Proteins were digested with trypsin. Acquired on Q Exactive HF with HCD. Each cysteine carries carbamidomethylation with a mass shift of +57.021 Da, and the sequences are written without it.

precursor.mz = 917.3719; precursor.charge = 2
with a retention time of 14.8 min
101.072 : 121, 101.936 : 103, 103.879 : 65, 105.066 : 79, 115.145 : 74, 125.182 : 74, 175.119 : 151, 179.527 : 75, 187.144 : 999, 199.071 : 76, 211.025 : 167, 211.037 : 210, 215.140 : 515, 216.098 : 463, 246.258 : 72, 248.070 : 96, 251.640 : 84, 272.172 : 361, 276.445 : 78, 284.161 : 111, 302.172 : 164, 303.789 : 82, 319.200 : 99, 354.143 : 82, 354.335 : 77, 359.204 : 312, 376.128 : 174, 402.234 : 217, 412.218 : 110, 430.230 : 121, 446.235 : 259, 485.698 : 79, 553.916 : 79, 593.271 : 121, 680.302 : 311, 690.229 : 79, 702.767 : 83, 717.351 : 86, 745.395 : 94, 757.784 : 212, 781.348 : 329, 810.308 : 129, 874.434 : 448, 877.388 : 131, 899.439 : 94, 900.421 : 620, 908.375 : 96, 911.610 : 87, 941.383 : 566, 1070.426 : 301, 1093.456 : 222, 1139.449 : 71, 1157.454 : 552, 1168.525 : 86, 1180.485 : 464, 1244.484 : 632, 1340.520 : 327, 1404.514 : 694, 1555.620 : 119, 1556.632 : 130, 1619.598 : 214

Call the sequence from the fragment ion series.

The 2+ precursor at m/z 917.3719 corresponds to a neutral mass of 1832.729 Da.

The y series goes from the C-terminus, and its starting value is water plus a proton (19.018):
y1 175.119: +156.101 = R
y2 272.172: +97.053 = P
y3 359.204: +87.032 = S
y4 446.235: +87.031 = S
y5 593.271: +147.036 = M(+15.99)
y6 680.302: +87.031 = S
y7 781.348: +101.046 = T
y8 941.383: +160.035 = C(+57.02)
y9 1070.426: +129.043 = E
y10 1157.454: +87.028 = S
y11 1244.484: +87.030 = S
y12 1404.514: +160.030 = C(+57.02)
y14 1619.598: +215.084 = a mass that would fit N + T, or Q + S
From the last y ion to the whole peptide (MH+): 214.14 = a mass that would fit L/I + T

In the b series, reading runs from the N-terminus and begins at a proton (1.007):
b2 215.140: +214.133 = a mass that would fit L/I + T
b3 302.172: +87.032 = S
b4 430.230: +128.058 = Q

These singly charged ions give only part of the sequence: <gap 214.133>SQCSSECTSM(+15.99)SSPR.

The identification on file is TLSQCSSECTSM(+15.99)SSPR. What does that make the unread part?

TL weighs 214.132, for the gap of 214.133.
The whole peptide comes to 1832.734 Da, against 1832.729 measured.

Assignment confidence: fairly high
Matched peaks: y(1) (175.12), y(2) (272.17), y(3) (359.20), y(4) (446.24), y(5) (593.27), y(6) (680.30), y(7) (781.35), y(8) (941.38), y(9) (1070.43), y(10) (1157.45), y(11) (1244.48), y(12) (1404.51), y(12)++ (702.77), y(14) (1619.60), y(14)++ (810.31), b(2) (215.14), b(3) (302.17), b(4) (430.23), y(7)-CH4SO (717.35), y(8)-CH4SO (877.39), y(10)-CH4SO (1093.46), y(10)-H2O (1139.45), y(11)-CH4SO (1180.49), y(12)-CH4SO (1340.52), y(13)-H2O++ (757.78), y(14)-CH4SO (1555.62), b(3)-H2O (284.16), b(4)-H2O (412.22), a(2) (187.14), a(4) (402.23), prec-H2O++ (908.38), int SQ (216.10), int CS (248.07), int SQC (376.13), Q immonium (101.07), y(14)-CH4SO 13C (1556.63)